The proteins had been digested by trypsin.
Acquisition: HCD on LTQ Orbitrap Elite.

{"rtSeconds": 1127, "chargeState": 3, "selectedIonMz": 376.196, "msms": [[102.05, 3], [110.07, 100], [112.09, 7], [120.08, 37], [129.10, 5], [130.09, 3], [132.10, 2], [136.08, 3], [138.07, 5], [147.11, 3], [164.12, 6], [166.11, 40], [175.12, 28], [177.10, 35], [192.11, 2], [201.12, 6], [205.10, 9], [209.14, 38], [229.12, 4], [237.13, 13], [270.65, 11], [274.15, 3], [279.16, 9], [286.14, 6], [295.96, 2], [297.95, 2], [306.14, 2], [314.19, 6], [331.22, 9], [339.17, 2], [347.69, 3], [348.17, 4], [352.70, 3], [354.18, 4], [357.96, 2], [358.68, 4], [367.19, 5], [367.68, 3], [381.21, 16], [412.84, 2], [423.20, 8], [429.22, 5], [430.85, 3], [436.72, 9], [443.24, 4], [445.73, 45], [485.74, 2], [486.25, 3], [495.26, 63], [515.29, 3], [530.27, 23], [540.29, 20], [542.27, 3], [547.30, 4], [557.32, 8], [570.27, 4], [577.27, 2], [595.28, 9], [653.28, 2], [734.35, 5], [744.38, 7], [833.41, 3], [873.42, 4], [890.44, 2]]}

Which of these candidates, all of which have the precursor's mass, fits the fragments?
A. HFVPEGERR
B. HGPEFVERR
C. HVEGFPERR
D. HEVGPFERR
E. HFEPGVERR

The answer is HVEGFPERR, option C. b and y ions that find a matching peak: 4 for A, 4 for B, 13 for C, 7 for D and 4 for E.

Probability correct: 0.99
Matched peaks: 102.05: E immonium; 110.07: H immonium; 112.09: R-NH3 immonium; 120.08: F immonium; 166.11: y2++; 175.12: y1; 177.10: internal GF-CO; 201.12: internal VE-CO; 205.10: internal GF; 209.14: a2; 229.12: internal VE; 237.13: b2; 270.65: y4-NH3++; 279.16: y4++; 286.14: internal VEG; 314.19: y2-NH3; 331.22: y2; 348.17: b3-H2O; 352.70: y5++; 381.21: y6++; 423.20: b4; 436.72: y7-H2O++; 443.24: y3-NH3; 445.73: y7++; 495.26: y8++; 530.27: internal FPER; 540.29: y4-NH3; 542.27: a5; 557.32: y4; 570.27: b5; 744.38: y6-NH3; 873.42: y7-NH3; 890.44: y7